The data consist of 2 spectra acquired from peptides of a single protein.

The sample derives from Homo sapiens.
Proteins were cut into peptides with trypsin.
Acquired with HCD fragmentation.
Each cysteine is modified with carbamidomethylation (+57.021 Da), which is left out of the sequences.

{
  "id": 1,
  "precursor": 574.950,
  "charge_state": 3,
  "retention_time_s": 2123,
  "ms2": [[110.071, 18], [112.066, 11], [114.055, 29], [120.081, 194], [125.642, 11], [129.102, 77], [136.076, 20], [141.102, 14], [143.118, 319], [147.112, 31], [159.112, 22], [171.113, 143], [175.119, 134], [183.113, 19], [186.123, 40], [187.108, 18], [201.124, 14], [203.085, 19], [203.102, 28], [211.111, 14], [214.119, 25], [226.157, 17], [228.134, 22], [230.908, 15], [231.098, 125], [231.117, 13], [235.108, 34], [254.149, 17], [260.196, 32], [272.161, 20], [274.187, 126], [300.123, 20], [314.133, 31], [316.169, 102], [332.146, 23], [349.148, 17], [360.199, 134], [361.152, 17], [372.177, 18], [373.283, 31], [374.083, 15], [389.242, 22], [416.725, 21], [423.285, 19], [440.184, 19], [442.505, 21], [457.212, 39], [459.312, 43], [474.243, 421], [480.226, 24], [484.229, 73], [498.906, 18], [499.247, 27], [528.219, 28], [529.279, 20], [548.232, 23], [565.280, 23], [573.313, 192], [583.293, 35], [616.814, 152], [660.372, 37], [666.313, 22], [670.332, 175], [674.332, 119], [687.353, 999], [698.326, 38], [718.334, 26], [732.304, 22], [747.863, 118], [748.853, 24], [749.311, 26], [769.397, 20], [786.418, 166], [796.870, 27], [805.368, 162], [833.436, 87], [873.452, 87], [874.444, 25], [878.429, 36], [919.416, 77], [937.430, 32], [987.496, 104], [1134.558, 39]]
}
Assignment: AVTETSFNSVNVNGQR
Certainty: firm, 99%
Fragment assignments:
- 687.353: y6
- 474.243: y4
- 143.118: a2
- 120.081: Imm-F
- 573.313: y5
- 670.332: y6-NH3
- 786.418: y7
- 171.113: b2
- 175.119: y1
- 360.199: y3
- 231.098: int(TE)
- 987.496: y9
- 873.452: y8
- 919.416: b9-H2O
- 186.123: int(VN-CO)
- 457.212: y4-NH3
- 1134.558: y10
- 235.108: int(SF)
- 937.430: b9
- 314.133: int(TET-H2O)
- 203.102: int(TE-CO)
- 718.334: b7-H2O
- 214.119: int(VN)
- 332.146: int(TET)
- 159.112: int(SV-CO)
- 769.397: y7-NH3
- 272.161: b3
- 183.113: int(VT-H2O)
- 187.108: int(SV)
- 349.148: int(SFN)
- 254.149: b3-H2O
- 201.124: int(VT)

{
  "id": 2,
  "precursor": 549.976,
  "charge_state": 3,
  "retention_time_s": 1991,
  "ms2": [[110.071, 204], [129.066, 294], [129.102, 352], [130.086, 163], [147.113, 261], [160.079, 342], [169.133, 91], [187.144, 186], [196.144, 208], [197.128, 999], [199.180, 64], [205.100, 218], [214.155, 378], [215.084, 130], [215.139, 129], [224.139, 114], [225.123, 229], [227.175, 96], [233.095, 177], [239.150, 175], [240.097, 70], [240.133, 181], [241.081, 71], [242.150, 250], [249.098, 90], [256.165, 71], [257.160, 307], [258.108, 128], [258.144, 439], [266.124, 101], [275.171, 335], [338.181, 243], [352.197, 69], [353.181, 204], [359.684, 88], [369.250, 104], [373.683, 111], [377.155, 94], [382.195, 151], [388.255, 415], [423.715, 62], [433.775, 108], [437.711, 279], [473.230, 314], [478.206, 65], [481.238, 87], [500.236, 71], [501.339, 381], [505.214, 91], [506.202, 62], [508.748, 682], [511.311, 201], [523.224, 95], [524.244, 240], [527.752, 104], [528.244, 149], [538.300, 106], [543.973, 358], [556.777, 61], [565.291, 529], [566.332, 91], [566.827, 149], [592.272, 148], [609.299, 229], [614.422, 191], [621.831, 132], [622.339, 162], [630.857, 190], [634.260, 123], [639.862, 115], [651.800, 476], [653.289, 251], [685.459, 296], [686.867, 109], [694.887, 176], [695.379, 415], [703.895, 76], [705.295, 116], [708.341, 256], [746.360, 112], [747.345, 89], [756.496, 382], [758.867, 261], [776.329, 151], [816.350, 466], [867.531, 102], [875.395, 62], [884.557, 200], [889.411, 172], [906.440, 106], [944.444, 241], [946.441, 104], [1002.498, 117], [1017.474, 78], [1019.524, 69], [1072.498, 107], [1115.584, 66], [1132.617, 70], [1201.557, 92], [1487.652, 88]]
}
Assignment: QIQEQHQAAIIIQK
Certainty: firm, 99%
Fragment assignments:
- 508.748: b9-H2O 2+
- 565.291: b10-H2O 2+
- 258.144: y2-NH3
- 388.255: y3
- 695.379: y12-NH3 2+
- 756.496: y7
- 501.339: y4
- 214.155: a2
- 543.973: precursor-H2O 3+
- 129.102: y1-H2O
- 275.171: y2
- 473.230: b8-H2O 2+
- 257.160: y2-H2O
- 685.459: y6
- 437.711: b7-H2O 2+
- 147.113: y1
- 242.150: b2
- 225.123: b2-NH3
- 609.299: b5-H2O
- 353.181: b3-NH3
- 110.071: Imm-H
- 511.311: y9 2+
- 884.557: y8
- 614.422: y5
- 630.857: y11-H2O 2+
- 694.887: y12-H2O 2+
- 130.086: y1-NH3
- 566.827: y10-NH3 2+
- 621.831: b11-H2O 2+
- 258.108: int(QE)
- 639.862: y11 2+
- 224.139: b2-H2O
- 746.360: b6-H2O
- 373.683: b6-H2O 2+
- 369.250: int(AAII)
- 946.441: b8-NH3
- 867.531: y8-NH3
- 266.124: int(QH)
- 227.175: int(II)
- 523.224: int(QEQH)
- 747.345: b6-NH3
- 481.238: b4-H2O
- 1017.474: b9-NH3
- 703.895: y12 2+
- 256.165: int(AAI)
- 240.097: int(QE-H2O)
- 352.197: b3-H2O
- 199.180: int(II-CO)
- 875.395: b7-NH3

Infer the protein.
Abnormal spindle-like microcephaly-associated protein (ASPM, Q8IZT6).